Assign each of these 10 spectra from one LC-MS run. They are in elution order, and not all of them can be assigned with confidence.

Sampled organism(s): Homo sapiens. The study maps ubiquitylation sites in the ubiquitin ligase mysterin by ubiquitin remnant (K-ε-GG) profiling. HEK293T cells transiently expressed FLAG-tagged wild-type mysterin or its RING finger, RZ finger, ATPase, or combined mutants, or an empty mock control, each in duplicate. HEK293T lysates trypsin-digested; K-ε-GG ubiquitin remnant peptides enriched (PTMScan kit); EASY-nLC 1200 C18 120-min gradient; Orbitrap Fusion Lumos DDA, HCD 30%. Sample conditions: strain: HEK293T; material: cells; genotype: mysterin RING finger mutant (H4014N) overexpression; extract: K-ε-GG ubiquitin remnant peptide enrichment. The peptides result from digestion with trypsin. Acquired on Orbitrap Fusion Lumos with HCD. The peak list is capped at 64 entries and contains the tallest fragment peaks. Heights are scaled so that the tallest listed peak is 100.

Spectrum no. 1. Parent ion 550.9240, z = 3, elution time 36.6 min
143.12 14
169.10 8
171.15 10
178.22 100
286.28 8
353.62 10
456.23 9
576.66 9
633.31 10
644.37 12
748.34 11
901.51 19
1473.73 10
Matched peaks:
633.31  y5
748.34  y6 +D
Sequences that fit:
1. K[+114.0429]ADATSSQDSELER | 60%
2. something else | 40%

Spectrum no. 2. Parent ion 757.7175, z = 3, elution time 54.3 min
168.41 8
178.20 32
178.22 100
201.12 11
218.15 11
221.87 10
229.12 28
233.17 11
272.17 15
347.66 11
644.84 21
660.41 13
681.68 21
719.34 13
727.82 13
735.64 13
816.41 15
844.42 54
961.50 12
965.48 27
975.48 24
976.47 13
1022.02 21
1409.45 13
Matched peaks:
218.15  y2 +AK
844.42  y16^2+
965.48  y17^2+ +K[+114.0429]
1022.02  y18^2+ +L
681.68  y18^3+
229.12  b2 +VE
201.12  a2
Sequences that fit:
1. VELK[+114.0429]GTVRPANDFNPDADAK | 60%
2. something else | 40%

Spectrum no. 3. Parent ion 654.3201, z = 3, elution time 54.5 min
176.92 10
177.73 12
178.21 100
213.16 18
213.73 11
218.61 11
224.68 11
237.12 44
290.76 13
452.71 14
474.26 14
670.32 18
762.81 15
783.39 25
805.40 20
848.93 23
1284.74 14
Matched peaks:
670.32  y6
783.39  y7 +L
805.40  y13^2+
848.93  y14^2+ +S
237.12  a2
Sequences that fit:
1. TYSPK[+114.0429]C[+57.0215]DLVLDAAHEK | 90%

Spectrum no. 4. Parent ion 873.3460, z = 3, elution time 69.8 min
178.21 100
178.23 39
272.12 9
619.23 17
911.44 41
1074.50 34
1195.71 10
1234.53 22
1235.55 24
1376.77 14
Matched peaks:
911.44  y7
1074.50  y8 +Y
1234.53  y9 +C[+57.0215]
619.23  b5
1235.55  y9 isotope
Sequences that fit:
1. MNC[+57.0215]NVC[+57.0215]DDFDLC[+57.0215]YGC[+57.0215]YAAK[+114.0429]K | 55%
2. something else | 45%

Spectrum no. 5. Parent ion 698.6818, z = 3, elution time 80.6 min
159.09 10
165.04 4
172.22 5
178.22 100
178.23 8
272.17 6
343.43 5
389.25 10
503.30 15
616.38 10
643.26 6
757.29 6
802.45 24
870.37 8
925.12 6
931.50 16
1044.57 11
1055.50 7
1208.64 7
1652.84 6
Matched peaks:
389.25  y2 +K[+114.0429]K
503.30  y3 +N
616.38  y4 +I
802.45  y5 +W
931.50  y6 +E
1044.57  y7 +L
643.26  b6
757.29  b7-17
870.37  b8-17
159.09  immonium W
Sequences that fit:
1. QEVDNGMLYLEWINK[+114.0429]K | 90%

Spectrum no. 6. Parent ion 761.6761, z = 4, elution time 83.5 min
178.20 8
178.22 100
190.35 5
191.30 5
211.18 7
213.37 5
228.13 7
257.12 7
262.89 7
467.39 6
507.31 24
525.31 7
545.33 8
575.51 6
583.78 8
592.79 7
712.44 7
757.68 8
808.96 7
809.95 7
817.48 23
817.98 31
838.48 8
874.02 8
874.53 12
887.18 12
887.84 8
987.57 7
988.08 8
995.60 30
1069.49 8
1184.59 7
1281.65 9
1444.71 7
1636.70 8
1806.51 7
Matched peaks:
995.60  y9
507.31  y13^3+
817.48  y14^2+ +N
545.33  y14^3+
874.02  y15^2+ +L
987.57  y17^2+ +NL
1184.59  b11
592.79  b11^2+
808.96  y14-17^2+
583.78  b11-18^2+
257.12  int. GAQ
817.98  y14^2+ isotope
874.53  y15^2+ isotope
Sequences that fit:
1. EGAQFSSHLINLLNPKGK[+114.0429]PANQLLALR | 35%
2. EGAQFSSHLINLLNPK[+114.0429]GKPANQLLALR | 25%
3. something else | 40%
The site of the modification is ambiguous.

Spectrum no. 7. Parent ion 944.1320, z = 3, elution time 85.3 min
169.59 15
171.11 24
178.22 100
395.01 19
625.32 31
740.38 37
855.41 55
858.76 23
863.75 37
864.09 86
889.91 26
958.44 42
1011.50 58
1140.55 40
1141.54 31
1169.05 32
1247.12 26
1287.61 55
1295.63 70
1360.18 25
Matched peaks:
740.38  y5
855.41  y6 +D
1011.50  y8 +GV
1140.55  y9 +E
1287.61  y10 +F
863.75  y21^3+
171.11  b2 +IG
625.32  int. PGVEEI
864.09  y21^3+ isotope
Sequences that fit:
1. IGAPGVEEIK[+114.0429]SNSFFEGVDWEHIR | 90%

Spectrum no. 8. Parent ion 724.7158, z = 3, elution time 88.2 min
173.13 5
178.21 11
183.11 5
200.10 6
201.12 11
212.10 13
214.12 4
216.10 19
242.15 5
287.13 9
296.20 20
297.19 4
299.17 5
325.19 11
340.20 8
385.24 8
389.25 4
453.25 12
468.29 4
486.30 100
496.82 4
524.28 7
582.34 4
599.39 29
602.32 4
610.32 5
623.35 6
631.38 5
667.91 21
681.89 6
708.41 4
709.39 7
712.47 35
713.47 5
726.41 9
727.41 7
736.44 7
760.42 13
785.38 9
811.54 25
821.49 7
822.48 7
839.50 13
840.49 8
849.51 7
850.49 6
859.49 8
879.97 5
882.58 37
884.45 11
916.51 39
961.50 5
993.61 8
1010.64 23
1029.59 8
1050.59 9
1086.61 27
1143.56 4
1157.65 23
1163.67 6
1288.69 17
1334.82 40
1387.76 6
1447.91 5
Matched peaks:
631.38  y4
760.42  y5 +E
859.49  y6 +V
916.51  y7 +G
1029.59  y8 +L
1086.61  y9 +G
1157.65  y10 +A
1288.69  y11 +M
1387.76  y12 +V
216.10  b3 +SGA
287.13  b4 +A
785.38  b9
884.45  b10 +V
1143.56  b13 +MAG
200.10  int. GAA
242.15  int. GLA
299.17  int. QGL
Sequences that fit:
1. SGAAQGLAEVMAGLGVEK[+114.0429]LEK | 90%
2. SGAAQGLAEVMAGLGVEKLEK[+114.0429] | 5%
The site of the modification is ambiguous.

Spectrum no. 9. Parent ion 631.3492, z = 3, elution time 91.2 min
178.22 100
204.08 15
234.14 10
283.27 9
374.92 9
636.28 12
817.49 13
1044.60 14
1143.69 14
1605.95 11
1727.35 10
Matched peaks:
234.14  y2 +SK
817.49  y6
1044.60  y8 +QV
1143.69  y9 +V
636.28  b5
204.08  a2
Sequences that fit:
1. C[+57.0215]AYQILVQVK[+114.0429]EVLSK | 90%

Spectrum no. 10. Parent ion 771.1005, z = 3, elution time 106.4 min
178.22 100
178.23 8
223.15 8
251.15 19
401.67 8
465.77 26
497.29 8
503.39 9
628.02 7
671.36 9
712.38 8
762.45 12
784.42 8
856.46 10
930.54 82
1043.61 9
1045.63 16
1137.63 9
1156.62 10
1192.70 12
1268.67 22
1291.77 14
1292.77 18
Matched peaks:
762.45  y6
930.54  y8 +PA
465.77  y8^2+
712.38  b6
1268.67  b11
671.36  int. PAFQNL
Sequences that fit:
1. AMGPK[+114.0429]ITLNDLIPAFQNLLK | 60%
2. something else | 40%